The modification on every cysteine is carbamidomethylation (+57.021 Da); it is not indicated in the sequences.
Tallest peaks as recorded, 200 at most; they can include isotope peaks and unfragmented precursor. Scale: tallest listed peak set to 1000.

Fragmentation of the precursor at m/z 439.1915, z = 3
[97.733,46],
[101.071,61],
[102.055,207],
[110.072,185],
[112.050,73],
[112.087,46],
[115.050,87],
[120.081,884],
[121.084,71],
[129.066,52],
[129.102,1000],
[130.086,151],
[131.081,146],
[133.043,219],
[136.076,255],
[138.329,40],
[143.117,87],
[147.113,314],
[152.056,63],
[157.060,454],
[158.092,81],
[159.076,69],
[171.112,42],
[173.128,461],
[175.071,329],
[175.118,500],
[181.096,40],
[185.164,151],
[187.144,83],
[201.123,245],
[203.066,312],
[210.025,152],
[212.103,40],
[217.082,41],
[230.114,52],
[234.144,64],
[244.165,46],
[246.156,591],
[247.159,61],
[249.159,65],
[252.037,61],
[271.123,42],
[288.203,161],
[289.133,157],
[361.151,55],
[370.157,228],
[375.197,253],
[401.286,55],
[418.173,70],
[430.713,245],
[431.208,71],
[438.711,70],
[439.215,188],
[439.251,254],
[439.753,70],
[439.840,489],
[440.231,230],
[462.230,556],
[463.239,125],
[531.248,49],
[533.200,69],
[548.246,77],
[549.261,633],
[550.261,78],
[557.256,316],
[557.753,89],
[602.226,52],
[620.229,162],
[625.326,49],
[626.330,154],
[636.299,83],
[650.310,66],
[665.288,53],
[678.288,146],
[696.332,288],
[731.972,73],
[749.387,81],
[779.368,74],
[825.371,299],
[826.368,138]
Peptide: SDCKEFSSEAR (prob. 99%)
Formula: C52H82N16O22S
Calculated monoisotopic mass: 1314.5510 Da
Matched intensity: 46%
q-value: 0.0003
Interpreted peaks: 102.055 is imm. E, 112.087 is imm. R-NH3, 120.081 is imm. F, 121.084 is imm. F isotope, 133.043 is imm. C(cam), 158.092 is y1-NH3, 175.071 is a2, 175.118 is y1, 203.066 is b2, 217.082 is int. SE, 246.156 is y2, 247.159 is y2 isotope, 289.133 is int. CK, 375.197 is y3, 418.173 is int. CKE, 462.230 is y4, 531.248 is y5-H2O, 533.200 is int. DCKE, 548.246 is y9-H2O^2+, 549.261 is y5, 550.261 is y5 isotope, 557.256 is y9^2+, 557.753 is y9^2+ isotope, 602.226 is b5-H2O, 620.229 is b5, 696.332 is y6, 825.371 is y7, 826.368 is y7 isotope

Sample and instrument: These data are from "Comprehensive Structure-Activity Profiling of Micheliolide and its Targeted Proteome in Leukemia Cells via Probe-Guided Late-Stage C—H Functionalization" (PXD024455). This one is from Homo sapiens. Sample conditions: strain: M9-ENL1; material: cell lysate; extract: neutravidin pull-down with biotinylated micheliolide probe. Protease used: trypsin. Setup: Q Exactive Plus, HCD.